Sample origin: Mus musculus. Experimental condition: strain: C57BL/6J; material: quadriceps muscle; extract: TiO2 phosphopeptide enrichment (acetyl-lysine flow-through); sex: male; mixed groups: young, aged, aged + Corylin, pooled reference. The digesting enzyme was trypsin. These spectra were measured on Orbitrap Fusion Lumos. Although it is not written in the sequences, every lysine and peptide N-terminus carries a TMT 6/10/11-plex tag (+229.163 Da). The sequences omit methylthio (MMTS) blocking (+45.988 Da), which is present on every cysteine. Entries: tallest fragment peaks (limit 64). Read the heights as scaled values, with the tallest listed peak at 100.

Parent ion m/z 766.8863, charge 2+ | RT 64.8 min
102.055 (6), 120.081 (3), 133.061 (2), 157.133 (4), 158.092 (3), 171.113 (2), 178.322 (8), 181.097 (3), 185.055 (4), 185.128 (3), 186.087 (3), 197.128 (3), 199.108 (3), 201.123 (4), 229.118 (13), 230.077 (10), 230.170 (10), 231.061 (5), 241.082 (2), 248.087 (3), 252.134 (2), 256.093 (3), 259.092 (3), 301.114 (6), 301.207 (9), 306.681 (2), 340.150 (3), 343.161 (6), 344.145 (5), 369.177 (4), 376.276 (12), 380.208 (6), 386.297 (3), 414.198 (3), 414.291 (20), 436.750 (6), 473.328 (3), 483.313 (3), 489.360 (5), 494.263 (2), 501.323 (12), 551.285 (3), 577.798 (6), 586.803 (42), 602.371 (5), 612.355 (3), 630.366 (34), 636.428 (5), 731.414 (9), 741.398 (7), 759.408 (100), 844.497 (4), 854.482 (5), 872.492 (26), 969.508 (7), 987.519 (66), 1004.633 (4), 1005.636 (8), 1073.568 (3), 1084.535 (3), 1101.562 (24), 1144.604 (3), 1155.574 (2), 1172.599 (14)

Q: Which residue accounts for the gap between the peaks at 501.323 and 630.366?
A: Subtraction gives 129.043, which matches the residue mass of glutamate (E) (129.043).

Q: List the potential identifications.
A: AISEELDNALND
How sure: firm, 99%

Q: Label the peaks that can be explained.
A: Imm-E at 102.055 | internal AL-28 at 157.133 | internal NA-28 at 158.092 | internal AL at 185.128 | internal NA at 186.087 | internal IS at 201.123 | internal LD at 229.118 | y2-18 at 230.077 | intact tag at 230.170 | y2-17 at 231.061 | internal EE-18 at 241.082 | y2 at 248.087 | internal EE at 259.092 | internal DNA at 301.114 | b1 at 301.207 | y3-18 at 343.161 | y3-17 at 344.145 | a2 at 386.297 | y4-18 at 414.198 | b2 at 414.291 | a3 at 473.328 | b3-18 at 483.313 | b3 at 501.323 | a4 at 602.371 | b4-18 at 612.355 | b4 at 630.366 | a5 at 731.414 | b5-18 at 741.398 | b5 at 759.408 | a6 at 844.497 | b6-18 at 854.482 | b6 at 872.492 | b7-18 at 969.508 | b7 at 987.519 | a8 at 1073.568 | b8-17 at 1084.535 | b8 at 1101.562 | a9 at 1144.604 | b9-17 at 1155.574 | b9 at 1172.599

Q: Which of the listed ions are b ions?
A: b1, b2, b3, b4, b5, b6, b7, b8 and b9.